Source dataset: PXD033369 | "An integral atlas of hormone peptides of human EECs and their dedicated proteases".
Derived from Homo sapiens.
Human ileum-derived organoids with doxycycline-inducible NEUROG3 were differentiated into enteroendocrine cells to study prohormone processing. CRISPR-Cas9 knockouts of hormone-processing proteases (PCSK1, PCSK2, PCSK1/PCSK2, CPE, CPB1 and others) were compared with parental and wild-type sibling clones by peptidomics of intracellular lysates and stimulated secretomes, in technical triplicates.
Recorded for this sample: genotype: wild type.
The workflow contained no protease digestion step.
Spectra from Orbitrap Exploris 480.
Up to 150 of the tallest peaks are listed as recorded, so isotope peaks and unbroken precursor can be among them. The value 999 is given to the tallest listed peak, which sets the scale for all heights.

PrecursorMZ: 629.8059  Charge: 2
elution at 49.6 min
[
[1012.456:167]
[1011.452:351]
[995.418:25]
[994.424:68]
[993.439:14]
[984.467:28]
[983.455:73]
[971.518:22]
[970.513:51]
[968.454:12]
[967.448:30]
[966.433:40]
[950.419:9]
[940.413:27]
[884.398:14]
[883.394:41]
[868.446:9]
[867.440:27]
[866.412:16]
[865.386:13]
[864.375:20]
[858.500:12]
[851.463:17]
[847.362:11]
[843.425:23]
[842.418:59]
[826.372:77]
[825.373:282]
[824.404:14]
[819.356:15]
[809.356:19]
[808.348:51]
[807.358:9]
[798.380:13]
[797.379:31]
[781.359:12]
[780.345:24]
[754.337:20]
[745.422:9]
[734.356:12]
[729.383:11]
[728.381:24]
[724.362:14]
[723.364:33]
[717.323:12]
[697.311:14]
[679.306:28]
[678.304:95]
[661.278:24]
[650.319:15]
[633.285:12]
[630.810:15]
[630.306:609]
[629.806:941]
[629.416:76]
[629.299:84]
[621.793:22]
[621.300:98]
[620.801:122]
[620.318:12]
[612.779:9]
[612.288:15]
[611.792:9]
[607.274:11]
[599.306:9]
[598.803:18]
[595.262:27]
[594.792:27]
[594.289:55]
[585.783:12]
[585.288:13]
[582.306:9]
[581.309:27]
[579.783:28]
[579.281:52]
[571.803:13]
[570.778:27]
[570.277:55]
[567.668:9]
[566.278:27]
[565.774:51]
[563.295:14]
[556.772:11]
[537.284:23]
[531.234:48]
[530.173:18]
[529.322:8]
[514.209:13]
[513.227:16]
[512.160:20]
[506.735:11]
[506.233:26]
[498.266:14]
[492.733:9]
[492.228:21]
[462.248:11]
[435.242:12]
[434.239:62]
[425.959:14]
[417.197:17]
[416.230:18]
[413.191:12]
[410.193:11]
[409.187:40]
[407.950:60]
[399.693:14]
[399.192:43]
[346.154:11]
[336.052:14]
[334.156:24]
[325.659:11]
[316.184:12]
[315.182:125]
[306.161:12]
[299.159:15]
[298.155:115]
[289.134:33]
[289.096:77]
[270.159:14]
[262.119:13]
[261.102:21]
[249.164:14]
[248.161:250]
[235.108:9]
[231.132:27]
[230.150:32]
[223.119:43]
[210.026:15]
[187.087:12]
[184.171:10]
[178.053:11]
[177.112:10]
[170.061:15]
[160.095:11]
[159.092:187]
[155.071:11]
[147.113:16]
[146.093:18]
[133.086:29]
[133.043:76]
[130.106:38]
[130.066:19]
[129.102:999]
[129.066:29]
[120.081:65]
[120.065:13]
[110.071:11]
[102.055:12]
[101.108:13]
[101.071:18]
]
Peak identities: 120.065 is y1 +T, 248.161 is y2 +K, 434.239 is y3 +W, 581.309 is y4 +F, 728.381 is y5 +F, 842.418 is y6 +N, 970.513 is y7 +K, 565.774 is y8 2+ +C[+57.0215], 594.289 is y9 2+ +G, 129.066 is b2 +AG, 289.096 is b3 +C[+57.0215], 417.197 is b4 +K, 531.234 is b5 +N, 678.304 is b6 +F, 825.373 is b7 +F, 413.191 is b7 2+, 1011.452 is b8 +W, 506.233 is b8 2+, 570.277 is b9 2+ +K, 102.055 is y1-H2O, 230.150 is y2-H2O, 231.132 is y2-NH3, 416.230 is y3-H2O, 563.295 is y4-H2O, 824.404 is y6-H2O, 556.772 is y8-H2O 2+, 585.288 is y9-H2O 2+, 513.227 is b5-H2O, 514.209 is b5-NH3, 661.278 is b6-NH3, 807.358 is b7-H2O, 808.348 is b7-NH3, 993.439 is b8-H2O, 994.424 is b8-NH3, 101.071 is a2, 261.102 is a3, 797.379 is a7, 983.455 is a8, 620.801 is parent-H2O 2+, 629.806 is parent 2+, 262.119 is internal NF, 289.134 is internal C[+57.0215]K, 306.161 is internal FW-CO, 315.182 is internal WK, 334.156 is internal FW, 346.154 is internal GC[+57.0215]K, 409.187 is internal NFF, 462.248 is internal FWK, 537.284 is internal KNFF, 101.108 is immonium K, 120.081 is immonium F, 133.043 is immonium C(cam), 159.092 is immonium W, 160.095 is immonium W 13C, 249.164 is y2 13C, 316.184 is internal WK 13C, 410.193 is internal NFF 13C, 435.242 is y3 13C, 506.735 is b8 2+ 13C, 566.278 is y8 2+ 13C, 570.778 is b9 2+ 13C, 594.792 is y9 2+ 13C, 621.300 is parent-H2O 2+ 13C, 630.306 is parent 2+ 13C, 630.810 is parent 2+ 13C2, 679.306 is b6 13C, 729.383 is y5 13C, 798.380 is a7 13C, 809.356 is b7-NH3 13C, 826.372 is b7 13C, 843.425 is y6 13C, 971.518 is y7 13C, 1012.456 is b8 13C
Call: AGC[+57.0215]KNFFWKT [99%]
Modifications: carbamidomethylation on C3 | Formula: C59H83N15O14S | Share of listed intensity explained: 66% | Backbone bonds with an ion: 9 of 9 | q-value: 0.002 | Protein's organism: Homo sapiens | Observed mass: 1257.597 Da